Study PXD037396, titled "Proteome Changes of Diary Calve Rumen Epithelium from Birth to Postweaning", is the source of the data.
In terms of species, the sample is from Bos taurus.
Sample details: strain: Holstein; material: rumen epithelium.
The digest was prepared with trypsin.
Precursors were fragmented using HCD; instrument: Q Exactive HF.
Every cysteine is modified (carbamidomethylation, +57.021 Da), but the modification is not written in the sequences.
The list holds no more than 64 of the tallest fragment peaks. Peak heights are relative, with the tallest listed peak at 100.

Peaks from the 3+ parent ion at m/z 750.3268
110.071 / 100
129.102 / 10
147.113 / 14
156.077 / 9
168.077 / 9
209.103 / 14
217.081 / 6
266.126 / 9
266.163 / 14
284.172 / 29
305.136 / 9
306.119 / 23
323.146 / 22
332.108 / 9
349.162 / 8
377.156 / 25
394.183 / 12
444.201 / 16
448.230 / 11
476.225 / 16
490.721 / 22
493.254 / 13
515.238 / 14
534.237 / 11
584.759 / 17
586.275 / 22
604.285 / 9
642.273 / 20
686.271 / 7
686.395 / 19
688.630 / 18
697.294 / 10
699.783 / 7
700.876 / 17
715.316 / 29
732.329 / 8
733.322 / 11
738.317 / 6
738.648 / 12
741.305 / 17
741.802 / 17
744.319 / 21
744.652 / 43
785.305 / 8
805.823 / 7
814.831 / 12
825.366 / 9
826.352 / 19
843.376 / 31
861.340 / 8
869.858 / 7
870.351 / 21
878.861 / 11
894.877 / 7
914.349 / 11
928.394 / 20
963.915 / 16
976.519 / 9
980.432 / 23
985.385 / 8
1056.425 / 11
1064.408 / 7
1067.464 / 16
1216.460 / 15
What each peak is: 110.071 is immonium H; 129.102 is y_1-H2O; 147.113 is y_1; 168.077 is b_2-H2O; 209.103 is internal HA; 217.081 is internal TD; 266.126 is internal HQ; 284.172 is y_2; 305.136 is b_3-H2O; 306.119 is b_3-NH3; 323.146 is b_3; 332.108 is internal TDD; 377.156 is b_4-NH3; 394.183 is b_4; 444.201 is y_3; 476.225 is b_5-NH3; 490.721 is y_8^2; 493.254 is b_5; 515.238 is y_4; 534.237 is y_9^2; 584.759 is y_10^2; 586.275 is y_5; 604.285 is b_6-NH3; 642.273 is y_11^2; 688.630 is y_18^3; 699.783 is y_12^2; 715.316 is y_6; 733.322 is b_7-NH3; 741.305 is y_13-H2O^2; 741.802 is y_13-NH3^2; 744.319 is precursor-H2O^3; 744.652 is precursor-NH3^3; 805.823 is y_14-H2O^2; 814.831 is y_14^2; 825.366 is y_7-H2O; 826.352 is y_7-NH3; 843.376 is y_7; 869.858 is y_15-H2O^2; 870.351 is y_15-NH3^2; 878.861 is y_15^2; 894.877 is b_17-NH3^2; 928.394 is y_16^2; 963.915 is y_17^2; 980.432 is y_8; 1067.464 is y_9
Rank 1: QGHAVQETDDTSHQEAACHK
Chance of being right: 0.99
Elemental formula: C89H137N31O36S | Theoretical neutral mass: 2247.9563 Da | Mass error: +1.0 ppm | Share of listed intensity explained: 81% | Bonds covered: 17 of 19 | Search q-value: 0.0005 | Source protein: Alpha-1-antiproteinase (SERPINA1, P34955) | Residues: 28-47 | Taxon: Bos taurus | Measured neutral mass: 2247.959 Da | Specificity: one end was not made by the enzyme | Order not fixed by the main ion series: Q1-G2, E7-T8